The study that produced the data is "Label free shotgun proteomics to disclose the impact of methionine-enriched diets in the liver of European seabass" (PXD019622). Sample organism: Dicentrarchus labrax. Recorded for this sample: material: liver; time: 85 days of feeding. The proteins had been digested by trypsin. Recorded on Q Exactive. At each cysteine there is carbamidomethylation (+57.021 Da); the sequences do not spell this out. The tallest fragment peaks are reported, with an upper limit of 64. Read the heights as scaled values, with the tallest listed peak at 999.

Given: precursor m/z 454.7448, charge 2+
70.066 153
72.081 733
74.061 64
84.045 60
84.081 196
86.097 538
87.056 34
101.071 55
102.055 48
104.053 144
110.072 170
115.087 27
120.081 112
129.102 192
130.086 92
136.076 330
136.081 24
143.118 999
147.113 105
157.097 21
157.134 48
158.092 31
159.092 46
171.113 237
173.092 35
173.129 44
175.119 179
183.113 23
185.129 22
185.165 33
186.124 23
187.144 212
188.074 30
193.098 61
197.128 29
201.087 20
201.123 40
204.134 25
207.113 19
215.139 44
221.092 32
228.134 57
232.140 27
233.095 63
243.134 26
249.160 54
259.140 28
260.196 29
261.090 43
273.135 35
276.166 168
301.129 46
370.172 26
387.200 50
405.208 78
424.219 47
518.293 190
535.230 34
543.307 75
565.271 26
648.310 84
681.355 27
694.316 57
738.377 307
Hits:
  AVGYLETR (confidence 0.99)
Molecular formula: C40H65N11O13
Matched intensity: 65%
Backbone bonds with an ion: 6 of 7
Organism: Dicentrarchus labrax
Neutral mass: 907.475 Da
Peaks accounted for: y1 at 175.119; y2 at 276.166; y3 at 405.208; y4 at 518.293; y5 at 681.355; y6 at 738.377; b2 at 171.113; b3 at 228.134; y1-NH3 at 158.092; y2-NH3 at 259.140; y3-H2O at 387.200; a2 at 143.118; internal VG-CO at 129.102; internal VG at 157.097; internal GY-CO at 193.098; internal LE-CO at 215.139; internal GY at 221.092; internal LE at 243.134; imm. V at 72.081; imm. T at 74.061; imm. E-H2O at 84.045; imm. L/I at 86.097; imm. E at 102.055; imm. Y at 136.076